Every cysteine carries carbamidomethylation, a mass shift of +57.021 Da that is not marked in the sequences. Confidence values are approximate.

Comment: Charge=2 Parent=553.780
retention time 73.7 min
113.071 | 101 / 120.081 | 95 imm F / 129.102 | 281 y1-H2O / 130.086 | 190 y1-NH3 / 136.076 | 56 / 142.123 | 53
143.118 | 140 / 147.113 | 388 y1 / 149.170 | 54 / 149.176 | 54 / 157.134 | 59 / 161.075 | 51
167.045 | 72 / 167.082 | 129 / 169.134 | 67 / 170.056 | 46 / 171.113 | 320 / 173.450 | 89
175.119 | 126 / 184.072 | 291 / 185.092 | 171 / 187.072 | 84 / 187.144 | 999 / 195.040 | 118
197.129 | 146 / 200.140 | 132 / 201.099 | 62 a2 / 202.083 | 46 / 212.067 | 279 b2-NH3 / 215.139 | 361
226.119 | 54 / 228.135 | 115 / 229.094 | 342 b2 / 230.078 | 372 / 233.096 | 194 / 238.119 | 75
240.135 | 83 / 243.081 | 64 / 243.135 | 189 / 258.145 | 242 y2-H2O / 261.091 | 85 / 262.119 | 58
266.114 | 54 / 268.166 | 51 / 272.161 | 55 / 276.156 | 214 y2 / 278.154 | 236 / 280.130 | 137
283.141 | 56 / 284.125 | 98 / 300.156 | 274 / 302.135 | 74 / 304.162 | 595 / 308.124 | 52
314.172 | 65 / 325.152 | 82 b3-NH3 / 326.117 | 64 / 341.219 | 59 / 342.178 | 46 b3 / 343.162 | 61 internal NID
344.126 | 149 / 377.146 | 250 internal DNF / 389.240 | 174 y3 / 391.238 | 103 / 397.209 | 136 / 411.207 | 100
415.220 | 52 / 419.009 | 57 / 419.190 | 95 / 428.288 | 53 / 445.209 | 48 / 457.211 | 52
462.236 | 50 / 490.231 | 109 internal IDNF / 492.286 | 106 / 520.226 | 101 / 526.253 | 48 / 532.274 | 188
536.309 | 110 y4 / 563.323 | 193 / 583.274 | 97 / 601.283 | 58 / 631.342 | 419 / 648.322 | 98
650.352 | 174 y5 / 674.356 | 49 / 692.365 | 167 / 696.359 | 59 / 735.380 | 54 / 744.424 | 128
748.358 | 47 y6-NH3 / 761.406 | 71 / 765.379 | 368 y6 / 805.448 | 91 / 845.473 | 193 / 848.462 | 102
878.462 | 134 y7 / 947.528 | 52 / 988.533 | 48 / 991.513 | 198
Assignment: NNIDNFLEK
ID confidence: confident
Formula: C48H75N13O17
Share of listed intensity explained: 26%
Backbone bonds with an ion: 7 of 8
Protein: Endonuclease GajA/Old nuclease/RecF-like AAA domain-containing protein (HMPREF0397_1965, D5RFI0)
Location: 63-71
Observed mass: 1105.545 Da
Stretches of unproven order: none
Likely also present: IGEIEATIMK (2+, m/z 552.80): b2 (171.113) | y2 (278.154) | b3 (300.156) | y3 (391.238) | y4 (492.286) | y5 (563.323) | y6 (692.365) | y7 (805.448) | y9 (991.513)

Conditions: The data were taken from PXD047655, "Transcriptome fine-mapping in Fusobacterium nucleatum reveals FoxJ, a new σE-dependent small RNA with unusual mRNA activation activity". Biological source: Fusobacterium nucleatum subsp. nucleatum ATCC 23726. Sample conditions: strain: ATCC 23726; material: cells; genome: NZ_CP028109.1. Proteins were digested with trypsin. Instrument: Orbitrap Fusion; fragmentation: HCD.